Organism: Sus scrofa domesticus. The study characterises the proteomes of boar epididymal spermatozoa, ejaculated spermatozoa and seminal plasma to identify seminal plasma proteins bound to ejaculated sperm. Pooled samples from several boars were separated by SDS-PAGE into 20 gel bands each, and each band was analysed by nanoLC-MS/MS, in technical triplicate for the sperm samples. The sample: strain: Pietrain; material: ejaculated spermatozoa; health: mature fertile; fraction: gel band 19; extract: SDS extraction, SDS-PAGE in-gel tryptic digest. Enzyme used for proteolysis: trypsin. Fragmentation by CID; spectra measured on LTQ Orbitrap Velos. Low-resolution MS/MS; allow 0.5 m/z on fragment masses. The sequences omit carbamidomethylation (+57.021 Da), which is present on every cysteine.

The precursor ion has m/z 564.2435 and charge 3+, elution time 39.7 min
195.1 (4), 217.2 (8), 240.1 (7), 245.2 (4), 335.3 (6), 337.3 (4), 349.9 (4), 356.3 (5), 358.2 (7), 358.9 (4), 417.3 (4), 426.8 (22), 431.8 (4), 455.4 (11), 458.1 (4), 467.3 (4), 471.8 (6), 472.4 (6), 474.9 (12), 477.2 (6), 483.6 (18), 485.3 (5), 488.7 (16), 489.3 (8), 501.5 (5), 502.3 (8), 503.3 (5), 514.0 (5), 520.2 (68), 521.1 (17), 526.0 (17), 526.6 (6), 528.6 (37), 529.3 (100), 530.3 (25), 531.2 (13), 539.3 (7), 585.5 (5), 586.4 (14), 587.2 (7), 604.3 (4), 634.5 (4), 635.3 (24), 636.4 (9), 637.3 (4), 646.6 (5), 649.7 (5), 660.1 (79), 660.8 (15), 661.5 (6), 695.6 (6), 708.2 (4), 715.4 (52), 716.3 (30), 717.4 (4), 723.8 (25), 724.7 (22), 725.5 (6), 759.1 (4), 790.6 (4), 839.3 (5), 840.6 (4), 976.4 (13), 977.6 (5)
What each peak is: y4 = 529.3, y5 +W = 715.4, y5++ = 358.2, y6++ +H = 426.8, y7++ +G = 455.4, y8++ +F = 528.6, y9++ +D = 586.4, y10++ +F = 660.1, y11++ +K = 723.8, y12+++ +E = 526.0, b2 +N(+0.98)E = 245.2, b4 +KF = 520.2, b5 +D = 635.3, b7 +FG = 839.3, b8 +H = 976.4, b8++ = 488.7, b4-H2O = 502.3, a2 = 217.2, b4 13C = 521.1, y4 13C = 530.3, b5 13C = 636.4, y5 13C = 716.3
Candidate peptides:
* N(+0.98)EKFDFGHWGHCR (98%)
Modified residues: deamidation on N1 | Formula: C75H99N23O21S | Calculated mass: 1689.7107 Da | Precursor error: -1.2 ppm | Explained intensity: 69% | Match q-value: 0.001 | Observed mass: 1689.709 Da | Order not fixed by the main ion series: G10-R13